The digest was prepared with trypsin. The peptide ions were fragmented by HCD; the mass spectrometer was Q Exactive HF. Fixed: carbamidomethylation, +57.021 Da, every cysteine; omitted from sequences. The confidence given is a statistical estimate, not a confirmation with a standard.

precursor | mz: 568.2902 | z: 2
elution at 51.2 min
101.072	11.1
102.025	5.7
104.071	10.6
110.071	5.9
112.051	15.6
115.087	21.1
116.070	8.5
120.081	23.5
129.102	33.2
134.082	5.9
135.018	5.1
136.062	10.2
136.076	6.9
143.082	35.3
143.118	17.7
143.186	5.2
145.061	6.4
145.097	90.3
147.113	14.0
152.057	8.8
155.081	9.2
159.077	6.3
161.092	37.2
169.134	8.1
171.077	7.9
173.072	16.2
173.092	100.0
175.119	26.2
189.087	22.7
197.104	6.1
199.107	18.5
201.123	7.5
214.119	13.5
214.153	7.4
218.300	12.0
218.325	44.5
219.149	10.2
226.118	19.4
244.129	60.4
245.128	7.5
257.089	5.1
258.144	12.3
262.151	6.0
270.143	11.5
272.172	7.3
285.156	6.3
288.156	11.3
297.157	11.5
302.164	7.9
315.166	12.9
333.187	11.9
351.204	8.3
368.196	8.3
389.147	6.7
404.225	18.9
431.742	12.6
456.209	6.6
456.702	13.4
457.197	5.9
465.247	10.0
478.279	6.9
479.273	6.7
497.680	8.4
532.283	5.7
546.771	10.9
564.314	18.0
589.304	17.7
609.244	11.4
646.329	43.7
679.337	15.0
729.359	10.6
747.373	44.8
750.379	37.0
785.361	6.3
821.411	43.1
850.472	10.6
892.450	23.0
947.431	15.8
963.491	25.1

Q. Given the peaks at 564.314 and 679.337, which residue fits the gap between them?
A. A gap of 115.023 fits aspartate (D), residue mass 115.027.

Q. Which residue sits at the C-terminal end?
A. Lysine (K).

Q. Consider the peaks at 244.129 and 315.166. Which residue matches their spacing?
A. Taking the difference yields 71.037, in agreement with alanine (A), residue mass 71.037.

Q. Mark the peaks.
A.
147.113: y1 +K
351.204: y3 +GF
465.247: y4 +N
564.314: y5 +V
679.337: y6 +D
750.379: y7 +A
821.411: y8 +A
892.450: y9 +A
963.491: y10 +A
173.092: b2 +TA
244.129: b3 +A
315.166: b4 +A
129.102: y1-H2O
155.081: b2-H2O
226.118: b3-H2O
297.157: b4-H2O
368.196: b5-H2O
145.097: a2
214.119: internal AAA
285.156: internal AAAA
120.081: imm F

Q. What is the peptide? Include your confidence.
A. TAAAAADVNGFK
How sure: firm, 99%

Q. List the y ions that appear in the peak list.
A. y1, y3, y4, y5, y6, y7, y8, y9 and y10.

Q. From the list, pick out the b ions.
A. b2, b3 and b4.

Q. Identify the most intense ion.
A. m/z 173.092 is b2: the first 2 residues (TA), charge 1+.